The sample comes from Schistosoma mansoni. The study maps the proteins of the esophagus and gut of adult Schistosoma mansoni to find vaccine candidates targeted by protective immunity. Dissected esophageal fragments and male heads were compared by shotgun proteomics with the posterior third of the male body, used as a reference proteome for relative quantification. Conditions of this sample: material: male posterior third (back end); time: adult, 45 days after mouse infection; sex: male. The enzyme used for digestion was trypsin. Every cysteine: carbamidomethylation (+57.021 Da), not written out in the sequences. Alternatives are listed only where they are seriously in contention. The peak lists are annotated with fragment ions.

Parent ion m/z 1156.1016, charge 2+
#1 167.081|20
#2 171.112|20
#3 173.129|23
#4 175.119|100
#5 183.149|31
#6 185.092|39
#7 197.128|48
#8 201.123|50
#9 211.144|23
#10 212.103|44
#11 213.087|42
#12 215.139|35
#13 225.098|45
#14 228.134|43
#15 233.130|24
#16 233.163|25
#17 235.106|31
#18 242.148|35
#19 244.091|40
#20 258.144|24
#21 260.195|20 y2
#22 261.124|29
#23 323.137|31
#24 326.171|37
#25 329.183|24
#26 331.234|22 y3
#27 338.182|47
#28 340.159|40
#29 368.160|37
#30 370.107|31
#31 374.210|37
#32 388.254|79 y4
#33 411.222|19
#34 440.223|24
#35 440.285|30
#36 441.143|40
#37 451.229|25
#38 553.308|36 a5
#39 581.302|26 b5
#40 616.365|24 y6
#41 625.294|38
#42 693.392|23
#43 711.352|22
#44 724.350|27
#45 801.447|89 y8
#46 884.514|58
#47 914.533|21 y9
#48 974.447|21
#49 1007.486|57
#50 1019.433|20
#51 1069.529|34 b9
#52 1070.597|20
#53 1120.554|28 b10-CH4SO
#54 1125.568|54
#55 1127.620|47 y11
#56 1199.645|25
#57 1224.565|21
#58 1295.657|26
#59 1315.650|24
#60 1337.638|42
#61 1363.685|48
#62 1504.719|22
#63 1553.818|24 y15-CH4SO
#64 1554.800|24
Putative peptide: DKSHLIM[+15.9949]EVDNVLGQLDGALK
Match confidence: 90%
Not ruled out: none close
Mods: oxidation on M7; Theoretical neutral mass: 2310.1889 Da; Measured neutral mass: 2310.189 Da